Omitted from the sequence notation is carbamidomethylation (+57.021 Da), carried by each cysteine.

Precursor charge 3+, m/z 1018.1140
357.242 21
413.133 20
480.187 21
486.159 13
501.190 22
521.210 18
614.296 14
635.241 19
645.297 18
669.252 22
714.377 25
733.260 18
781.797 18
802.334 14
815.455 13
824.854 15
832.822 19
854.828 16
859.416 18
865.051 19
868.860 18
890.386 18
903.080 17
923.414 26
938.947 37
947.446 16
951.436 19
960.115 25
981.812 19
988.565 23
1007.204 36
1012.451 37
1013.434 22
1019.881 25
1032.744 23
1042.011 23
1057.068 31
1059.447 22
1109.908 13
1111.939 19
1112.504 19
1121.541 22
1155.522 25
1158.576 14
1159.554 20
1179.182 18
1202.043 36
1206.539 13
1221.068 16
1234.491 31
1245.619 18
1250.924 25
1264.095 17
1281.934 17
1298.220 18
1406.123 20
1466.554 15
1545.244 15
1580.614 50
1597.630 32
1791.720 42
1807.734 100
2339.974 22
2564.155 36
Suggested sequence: TREEEEDSTMEAGDQVSEDTVEMPLPK
Confidence in the match: 90%
Chemical formula: C123H198N32O54S2 | Error: +1.0 ppm | Bonds covered: 7 of 26 | Protein match: Nucleoprotein TPR (Tpr, F6ZDS4) | Position in protein: 1901-1927 | Taxon: Mus musculus | Order taken from the database: T1-E11, A12-D14, E18-V21, M23-K27
Assigned peaks: 480.19 b8-17^2, 614.30 y11-18^2, 669.25 b11^2, 714.38 y6, 781.80 b14-18^2, 854.83 b15^2, 1012.45 parent-17^3, 1111.94 b20-17^2, 1158.58 y10, 1234.49 b22^2, 1245.62 y11, 1580.61 b14, 1807.73 b16

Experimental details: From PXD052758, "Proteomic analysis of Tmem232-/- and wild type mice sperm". In terms of species, the sample is from Mus musculus. Sample details: material: sperm from caudal epididymis; time: 8 weeks old; multiplexed genotypes: Tmem232 knockout and wild type. Peptides were produced with trypsin as the protease. For these measurements the instrument was timsTOF Pro. Where isotope peaks gave a fragment's charge, it was converted to its singly charged m/z.